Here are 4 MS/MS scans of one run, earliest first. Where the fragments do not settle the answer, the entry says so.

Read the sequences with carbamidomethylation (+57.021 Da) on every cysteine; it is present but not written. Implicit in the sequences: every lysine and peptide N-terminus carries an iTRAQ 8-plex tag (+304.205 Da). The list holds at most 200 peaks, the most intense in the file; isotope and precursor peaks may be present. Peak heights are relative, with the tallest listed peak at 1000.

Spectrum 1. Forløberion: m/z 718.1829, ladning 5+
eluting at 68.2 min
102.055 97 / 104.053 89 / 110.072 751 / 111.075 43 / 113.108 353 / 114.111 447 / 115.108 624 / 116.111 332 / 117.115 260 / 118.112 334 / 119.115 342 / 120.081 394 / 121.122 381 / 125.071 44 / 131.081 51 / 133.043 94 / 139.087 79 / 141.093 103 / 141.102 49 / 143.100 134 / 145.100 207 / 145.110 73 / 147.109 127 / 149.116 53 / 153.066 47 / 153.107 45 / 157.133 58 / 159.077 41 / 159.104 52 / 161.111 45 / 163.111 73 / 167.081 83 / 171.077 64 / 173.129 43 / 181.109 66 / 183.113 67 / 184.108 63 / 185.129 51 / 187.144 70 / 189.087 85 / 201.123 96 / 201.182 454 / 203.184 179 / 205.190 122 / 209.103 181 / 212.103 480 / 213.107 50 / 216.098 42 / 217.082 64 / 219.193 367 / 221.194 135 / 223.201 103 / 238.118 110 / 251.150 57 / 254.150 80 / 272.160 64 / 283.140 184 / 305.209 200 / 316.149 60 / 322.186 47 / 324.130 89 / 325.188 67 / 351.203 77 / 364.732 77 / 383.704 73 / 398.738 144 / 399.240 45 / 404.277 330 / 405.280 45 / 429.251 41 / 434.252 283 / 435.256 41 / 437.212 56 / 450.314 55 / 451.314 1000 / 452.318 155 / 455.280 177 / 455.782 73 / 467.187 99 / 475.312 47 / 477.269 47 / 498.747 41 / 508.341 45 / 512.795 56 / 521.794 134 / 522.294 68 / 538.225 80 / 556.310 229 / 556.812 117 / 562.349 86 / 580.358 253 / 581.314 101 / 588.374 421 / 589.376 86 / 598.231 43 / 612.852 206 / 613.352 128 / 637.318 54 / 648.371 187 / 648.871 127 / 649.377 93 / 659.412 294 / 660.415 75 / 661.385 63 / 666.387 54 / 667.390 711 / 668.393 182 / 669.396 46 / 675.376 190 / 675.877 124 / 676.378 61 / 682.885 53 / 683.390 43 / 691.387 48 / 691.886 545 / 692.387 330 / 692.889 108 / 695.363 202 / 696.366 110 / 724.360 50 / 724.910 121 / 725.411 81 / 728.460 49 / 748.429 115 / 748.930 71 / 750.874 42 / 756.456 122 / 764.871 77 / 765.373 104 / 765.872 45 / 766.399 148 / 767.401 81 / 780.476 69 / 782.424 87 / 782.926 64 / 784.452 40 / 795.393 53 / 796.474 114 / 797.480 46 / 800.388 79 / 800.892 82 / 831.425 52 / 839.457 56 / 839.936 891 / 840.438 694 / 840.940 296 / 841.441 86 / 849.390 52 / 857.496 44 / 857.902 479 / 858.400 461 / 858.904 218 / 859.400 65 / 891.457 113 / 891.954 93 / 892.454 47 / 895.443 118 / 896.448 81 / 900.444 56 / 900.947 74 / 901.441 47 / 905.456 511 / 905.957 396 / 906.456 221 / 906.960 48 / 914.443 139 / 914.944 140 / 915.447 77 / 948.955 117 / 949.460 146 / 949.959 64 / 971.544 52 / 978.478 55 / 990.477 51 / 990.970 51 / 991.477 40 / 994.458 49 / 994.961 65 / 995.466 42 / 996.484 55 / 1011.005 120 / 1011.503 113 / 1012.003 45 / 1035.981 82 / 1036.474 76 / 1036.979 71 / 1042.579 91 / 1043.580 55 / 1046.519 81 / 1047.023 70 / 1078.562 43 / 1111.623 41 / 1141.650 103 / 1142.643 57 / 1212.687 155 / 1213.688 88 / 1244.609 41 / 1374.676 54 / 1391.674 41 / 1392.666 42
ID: VAD(-h2o)ALTNAVAHVDDMPNALSALSDLHAHK (fair, 70%) or none of these (speculative, 30%)
Peak identities: 104.05 [imm M], 110.07 [imm H], 111.08 [imm H iso1], 113.11 [reporter ion], 114.11 [reporter ion], 115.11 [reporter ion], 116.11 [reporter ion], 117.12 [reporter ion], 118.11 [reporter ion], 119.12 [reporter ion], 121.12 [reporter ion], 131.08 [SA-28 internal], 157.13 [AL-28 internal], 159.08 [SA internal], 173.13 [LS-28 internal], 181.11 [AH-28 internal], 183.11 [LS-18 internal], 184.11 [PN-28 internal], 185.13 [AL internal], 201.12 [LS internal], 209.10 [AH internal], 212.10 [PN internal], 213.11 [PN internal iso1], 216.10 [TN internal], 251.15 [LH internal], 254.15 [ALS-18 internal], 272.16 [ALS internal], 283.14 [PNA internal], 305.21 [cleaved tag], 316.15 [LSD internal], 322.19 [LHA internal], 398.74 [y4^2], 399.24 [y4^2 iso1], 404.28 [b1], 405.28 [b1 iso1], 437.21 [DLHA internal], 451.31 [y1], 452.32 [y1 iso1], 455.28 [y5^2], 455.78 [y5^2 iso1], 467.19 [HVDD internal], 475.31 [b2], 512.80 [y6^2], 556.31 [y7^2], 556.81 [y7^2 iso1], 588.37 [y2], 589.38 [y2 iso1], 612.85 [y8^2], 613.35 [y8^2 iso1], 648.37 [y9^2], 648.87 [y9^2 iso1], 649.38 [y9^2 iso2], 659.41 [y3], 660.42 [y3 iso1], 675.38 [b11^2], 675.88 [b11^2 iso1], 676.38 [b11^2 iso2], 682.89 [y10-18^2], 683.39 [y10-18^2 iso1], 691.89 [y10^2], 692.39 [y10^2 iso1], 692.89 [y10^2 iso2], 724.91 [b12^2], 725.41 [b12^2 iso1], 728.46 [a5], 748.43 [y11^2], 748.93 [y11^2 iso1], 756.46 [b5], 782.42 [b13^2], 782.93 [b13^2 iso1], 796.47 [y4], 797.48 [y4 iso1], 831.43 [b14-17^2], 839.94 [b14^2], 840.44 [b14^2 iso1], 840.94 [b14^2 iso2], 841.44 [b14^2 iso3], 857.50 [b6], 905.46 [b15^2], 905.96 [b15^2 iso1], 906.46 [b15^2 iso2], 906.96 [b15^2 iso3], 971.54 [b7], 1011.01 [b17^2], 1011.50 [b17^2 iso1], 1012.00 [b17^2 iso2], 1042.58 [b8], 1043.58 [b8 iso1], 1046.52 [b18^2], 1047.02 [b18^2 iso1], 1111.62 [y7], 1141.65 [b9], 1212.69 [b10], 1213.69 [b10 iso1]

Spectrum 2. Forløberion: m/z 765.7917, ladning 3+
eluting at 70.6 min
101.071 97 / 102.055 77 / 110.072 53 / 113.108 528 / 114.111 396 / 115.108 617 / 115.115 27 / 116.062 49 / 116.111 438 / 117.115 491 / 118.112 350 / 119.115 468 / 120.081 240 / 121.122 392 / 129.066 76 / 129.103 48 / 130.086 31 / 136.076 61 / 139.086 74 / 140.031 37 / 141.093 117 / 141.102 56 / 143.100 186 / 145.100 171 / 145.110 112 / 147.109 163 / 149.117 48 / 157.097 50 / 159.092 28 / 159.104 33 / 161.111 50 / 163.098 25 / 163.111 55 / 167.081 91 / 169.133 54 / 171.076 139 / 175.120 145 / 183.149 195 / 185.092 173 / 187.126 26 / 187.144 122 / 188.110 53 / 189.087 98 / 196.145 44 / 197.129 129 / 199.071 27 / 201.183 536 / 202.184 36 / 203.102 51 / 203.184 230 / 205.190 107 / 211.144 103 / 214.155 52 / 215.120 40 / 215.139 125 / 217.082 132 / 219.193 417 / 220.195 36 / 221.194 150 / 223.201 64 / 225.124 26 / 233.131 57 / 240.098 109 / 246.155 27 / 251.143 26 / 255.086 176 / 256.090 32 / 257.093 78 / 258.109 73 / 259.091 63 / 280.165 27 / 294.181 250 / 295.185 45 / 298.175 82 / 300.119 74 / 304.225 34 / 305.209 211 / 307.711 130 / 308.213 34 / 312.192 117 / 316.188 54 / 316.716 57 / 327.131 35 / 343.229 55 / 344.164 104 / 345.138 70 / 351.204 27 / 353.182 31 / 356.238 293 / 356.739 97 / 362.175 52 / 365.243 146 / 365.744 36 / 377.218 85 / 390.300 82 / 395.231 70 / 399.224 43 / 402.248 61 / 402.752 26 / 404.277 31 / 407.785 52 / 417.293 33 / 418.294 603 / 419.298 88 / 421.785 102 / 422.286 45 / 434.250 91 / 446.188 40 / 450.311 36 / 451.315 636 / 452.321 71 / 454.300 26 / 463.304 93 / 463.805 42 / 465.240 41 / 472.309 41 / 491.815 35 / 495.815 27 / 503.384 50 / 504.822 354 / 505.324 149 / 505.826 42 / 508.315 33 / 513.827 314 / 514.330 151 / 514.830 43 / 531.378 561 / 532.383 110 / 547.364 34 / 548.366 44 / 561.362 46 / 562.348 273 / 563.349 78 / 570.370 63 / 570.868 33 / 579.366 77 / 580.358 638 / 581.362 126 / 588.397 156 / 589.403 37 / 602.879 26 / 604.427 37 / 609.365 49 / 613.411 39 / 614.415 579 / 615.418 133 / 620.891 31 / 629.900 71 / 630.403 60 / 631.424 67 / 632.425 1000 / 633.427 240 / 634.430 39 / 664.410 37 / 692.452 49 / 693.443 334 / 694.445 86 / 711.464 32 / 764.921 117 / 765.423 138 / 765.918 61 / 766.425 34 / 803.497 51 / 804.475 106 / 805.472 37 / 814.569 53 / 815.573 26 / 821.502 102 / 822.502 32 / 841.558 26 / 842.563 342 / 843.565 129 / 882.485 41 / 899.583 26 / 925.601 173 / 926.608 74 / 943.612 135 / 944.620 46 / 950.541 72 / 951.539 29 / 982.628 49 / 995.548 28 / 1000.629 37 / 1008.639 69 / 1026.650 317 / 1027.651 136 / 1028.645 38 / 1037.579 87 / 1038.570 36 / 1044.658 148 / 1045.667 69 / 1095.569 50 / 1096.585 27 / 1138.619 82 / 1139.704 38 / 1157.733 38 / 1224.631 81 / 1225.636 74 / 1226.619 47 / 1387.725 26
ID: LLTPITTLTSEQIQ(deam)K (firm, 99%)
Modified residues: deamidation on Q14; Organism: Homo sapiens
Peak identities: 101.07 [imm Q], 102.06 [imm E], 113.11 [reporter ion], 114.11 [reporter ion], 115.11 [reporter ion], 115.12 [reporter ion], 116.11 [reporter ion], 117.12 [reporter ion], 118.11 [reporter ion], 119.12 [reporter ion], 121.12 [reporter ion], 294.18 [LTP-18 internal], 295.19 [LTP-18 internal iso1], 298.18 [ITT-18 internal], 305.21 [cleaved tag], 312.19 [LTP internal], 316.19 [ITT internal], 327.13 [SEQ-18 internal], 345.14 [SEQ internal], 390.30 [a1], 418.29 [b1], 419.30 [b1 iso1], 446.19 [TSEQ internal], 451.32 [y1], 452.32 [y1 iso1], 503.38 [a2], 531.38 [b2], 532.38 [b2 iso1], 562.35 [y2-18], 563.35 [y2-18 iso1], 580.36 [y2], 581.36 [y2 iso1], 604.43 [a3], 614.42 [b3-18], 615.42 [b3-18 iso1], 632.43 [b3], 633.43 [b3 iso1], 634.43 [b3 iso2], 693.44 [y3], 694.45 [y3 iso1], 711.46 [b4-18], 804.48 [y4-17], 805.47 [y4-17 iso1], 814.57 [a5], 815.57 [a5 iso1], 821.50 [y4], 822.50 [y4 iso1], 842.56 [b5], 843.57 [b5 iso1], 925.60 [b6-18], 926.61 [b6-18 iso1], 943.61 [b6], 944.62 [b6 iso1], 950.54 [y5], 951.54 [y5 iso1], 1026.65 [b7-18], 1027.65 [b7-18 iso1], 1037.58 [y6], 1044.66 [b7], 1045.67 [b7 iso1], 1138.62 [y7], 1157.73 [b8]

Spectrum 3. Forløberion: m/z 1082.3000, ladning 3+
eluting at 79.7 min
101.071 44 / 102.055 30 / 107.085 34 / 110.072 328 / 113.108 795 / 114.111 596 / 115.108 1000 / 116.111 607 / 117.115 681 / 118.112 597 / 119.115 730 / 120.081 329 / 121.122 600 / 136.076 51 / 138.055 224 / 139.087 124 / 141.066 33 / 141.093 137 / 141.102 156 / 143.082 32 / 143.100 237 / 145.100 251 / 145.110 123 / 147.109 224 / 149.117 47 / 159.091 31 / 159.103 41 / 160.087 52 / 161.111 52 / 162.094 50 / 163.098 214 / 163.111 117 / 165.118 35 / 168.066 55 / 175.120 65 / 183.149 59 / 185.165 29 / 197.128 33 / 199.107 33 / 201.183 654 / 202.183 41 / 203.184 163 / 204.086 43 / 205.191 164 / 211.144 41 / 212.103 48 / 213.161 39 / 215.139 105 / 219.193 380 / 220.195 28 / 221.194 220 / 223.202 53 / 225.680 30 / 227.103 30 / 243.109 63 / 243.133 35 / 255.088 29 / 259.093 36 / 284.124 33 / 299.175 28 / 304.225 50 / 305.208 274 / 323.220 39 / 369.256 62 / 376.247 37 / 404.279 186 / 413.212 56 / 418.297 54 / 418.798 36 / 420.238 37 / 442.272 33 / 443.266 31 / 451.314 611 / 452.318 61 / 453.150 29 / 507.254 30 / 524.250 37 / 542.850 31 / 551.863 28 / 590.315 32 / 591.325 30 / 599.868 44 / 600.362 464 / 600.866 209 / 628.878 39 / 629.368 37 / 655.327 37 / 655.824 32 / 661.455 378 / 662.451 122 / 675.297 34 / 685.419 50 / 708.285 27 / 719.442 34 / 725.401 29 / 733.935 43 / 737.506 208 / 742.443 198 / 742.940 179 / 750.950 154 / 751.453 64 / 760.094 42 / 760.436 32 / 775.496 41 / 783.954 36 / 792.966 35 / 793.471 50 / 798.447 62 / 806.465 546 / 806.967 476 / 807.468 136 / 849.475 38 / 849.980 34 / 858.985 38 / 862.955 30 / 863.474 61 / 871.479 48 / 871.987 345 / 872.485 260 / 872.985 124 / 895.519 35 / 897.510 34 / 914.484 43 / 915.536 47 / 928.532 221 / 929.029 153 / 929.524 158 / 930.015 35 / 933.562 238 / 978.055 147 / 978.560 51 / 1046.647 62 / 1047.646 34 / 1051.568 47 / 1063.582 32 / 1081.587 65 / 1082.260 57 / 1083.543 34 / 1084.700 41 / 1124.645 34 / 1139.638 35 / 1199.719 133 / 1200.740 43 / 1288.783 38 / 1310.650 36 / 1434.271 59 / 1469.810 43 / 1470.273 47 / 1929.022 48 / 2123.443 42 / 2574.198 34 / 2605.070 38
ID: KVTFN(deam)GLNQMIVIELGTNPLK with an M+2 precursor (fair, 75%) or none of these (speculative, 25%)
Peak identities: 101.07 [imm Q], 102.06 [imm E], 113.11 [reporter ion], 114.11 [reporter ion], 115.11 [reporter ion], 116.11 [reporter ion], 117.12 [reporter ion], 118.11 [reporter ion], 119.12 [reporter ion], 121.12 [reporter ion], 369.26 [b1^2], 413.21 [GLNQ internal], 451.31 [y1], 452.32 [y1 iso1], 542.85 [b4^2], 600.36 [b5^2], 600.87 [b5^2 iso1], 628.88 [b6^2], 661.46 [y3], 685.42 [b7^2], 733.94 [b8-17^2], 737.51 [b1], 742.44 [b8^2], 742.94 [b8^2 iso1], 775.50 [y4], 806.47 [b9^2], 806.97 [b9^2 iso1], 807.47 [b9^2 iso2], 863.47 [b10-17^2], 871.99 [b10^2], 872.49 [b10^2 iso1], 872.99 [b10^2 iso2], 915.54 [y6-18], 928.53 [b11^2], 929.03 [b11^2 iso1], 929.52 [b11^2 iso2], 933.56 [y6], 978.06 [b12^2], 978.56 [b12^2 iso1], 1046.65 [y7], 1047.65 [y7 iso1], 1084.70 [b4], 1199.72 [b5], 1288.78 [y9]

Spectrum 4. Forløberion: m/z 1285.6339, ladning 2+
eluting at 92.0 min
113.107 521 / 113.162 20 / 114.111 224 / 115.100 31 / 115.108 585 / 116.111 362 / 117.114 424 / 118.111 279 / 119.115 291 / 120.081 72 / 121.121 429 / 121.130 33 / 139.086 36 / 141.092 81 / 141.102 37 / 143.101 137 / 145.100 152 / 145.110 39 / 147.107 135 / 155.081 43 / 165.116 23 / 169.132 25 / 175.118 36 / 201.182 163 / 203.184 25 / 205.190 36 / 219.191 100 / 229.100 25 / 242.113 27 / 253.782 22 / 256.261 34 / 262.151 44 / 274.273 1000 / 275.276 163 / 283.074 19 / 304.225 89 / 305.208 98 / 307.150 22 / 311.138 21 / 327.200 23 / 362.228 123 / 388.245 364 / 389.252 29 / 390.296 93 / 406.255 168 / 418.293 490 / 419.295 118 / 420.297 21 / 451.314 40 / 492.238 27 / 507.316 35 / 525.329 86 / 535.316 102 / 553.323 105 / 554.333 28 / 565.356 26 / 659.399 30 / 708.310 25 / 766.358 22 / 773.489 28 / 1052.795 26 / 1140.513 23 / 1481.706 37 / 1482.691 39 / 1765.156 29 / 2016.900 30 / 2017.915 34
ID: TFPGFFSPMLGEFVSETESR with an M+1 precursor (good, 90%)
Modified residues: only the fixed ones; Organism: Homo sapiens
Peak identities: 113.11 [reporter ion], 114.11 [reporter ion], 115.11 [reporter ion], 116.11 [reporter ion], 117.11 [reporter ion], 118.11 [reporter ion], 119.12 [reporter ion], 121.12 [reporter ion], 175.12 [y1], 262.15 [y2], 406.26 [b1], 492.24 [y4], 525.33 [a2], 535.32 [b2-18], 553.32 [b2], 708.31 [y6], 1140.51 [y10], 1481.71 [y13], 2016.90 [y18], 2017.92 [y18 iso1]

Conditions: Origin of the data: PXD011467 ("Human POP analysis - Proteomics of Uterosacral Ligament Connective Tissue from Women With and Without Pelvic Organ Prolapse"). Organism(s): Homo sapiens. The study looks for proteins that differ in uterosacral ligament connective tissue between women with pelvic organ prolapse and control women. Tissue from four prolapse patients and four controls was labelled with iTRAQ, and the labelled samples were pooled and analysed together; candidates were checked by western blot. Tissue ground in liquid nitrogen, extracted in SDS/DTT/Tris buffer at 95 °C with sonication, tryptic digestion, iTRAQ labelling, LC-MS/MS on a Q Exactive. Protein digestion was performed with trypsin. The instrument in this experiment was Q Exactive.